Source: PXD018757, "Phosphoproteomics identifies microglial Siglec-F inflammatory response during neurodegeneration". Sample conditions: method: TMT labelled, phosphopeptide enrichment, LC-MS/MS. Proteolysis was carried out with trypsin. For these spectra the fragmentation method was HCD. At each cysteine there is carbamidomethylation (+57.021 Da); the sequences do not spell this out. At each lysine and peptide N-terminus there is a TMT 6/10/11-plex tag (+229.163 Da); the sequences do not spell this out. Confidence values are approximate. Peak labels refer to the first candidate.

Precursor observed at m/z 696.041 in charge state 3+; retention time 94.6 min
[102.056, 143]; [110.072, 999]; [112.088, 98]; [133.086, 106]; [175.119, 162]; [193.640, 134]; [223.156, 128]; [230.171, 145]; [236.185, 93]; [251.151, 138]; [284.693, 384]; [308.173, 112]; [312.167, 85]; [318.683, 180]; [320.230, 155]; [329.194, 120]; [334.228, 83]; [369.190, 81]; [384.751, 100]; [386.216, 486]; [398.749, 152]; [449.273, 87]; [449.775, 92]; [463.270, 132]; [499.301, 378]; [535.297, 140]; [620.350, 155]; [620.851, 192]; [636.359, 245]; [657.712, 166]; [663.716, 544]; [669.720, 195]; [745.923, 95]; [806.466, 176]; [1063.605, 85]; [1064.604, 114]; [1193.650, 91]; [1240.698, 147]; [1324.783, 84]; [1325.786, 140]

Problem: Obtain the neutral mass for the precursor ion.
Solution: The value is 2085.101 Da, the product of (m/z − 1.00728) and 3.

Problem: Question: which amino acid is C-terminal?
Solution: R (arginine).

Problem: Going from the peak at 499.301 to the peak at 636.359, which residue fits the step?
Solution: Difference 137.058, in line with histidine (H) (residue mass 137.059).

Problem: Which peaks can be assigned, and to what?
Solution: 175.119 = y1 +R, 329.194 = y3 +PG, 386.216 = y4 +G, 499.301 = y5 +L, 636.359 = y6 +H, 318.683 = y6++, 806.466 = y8 +GL, 1063.605 = y11 +SGL, 193.640 = b1++ +R, 312.167 = y3-NH3, 369.190 = y4-NH3, 284.693 = b3-H3PO4++, 334.228 = b4-H3PO4++, 398.749 = b5-H3PO4++, 463.270 = b6-H3PO4++, 535.297 = b8-H3PO4++, 620.350 = b10-H3PO4++, 223.156 = int LH-CO, 251.151 = int LH, 308.173 = int GLH, 102.056 = immonium E, 110.072 = immonium H, 112.088 = immonium R-NH3, 230.171 = whole tag, 620.851 = b10-H3PO4++ isotope

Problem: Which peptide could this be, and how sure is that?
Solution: {"RLS(ph)VEESGLGLHLGPGR": "confident, 99%"}

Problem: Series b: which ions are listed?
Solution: b1.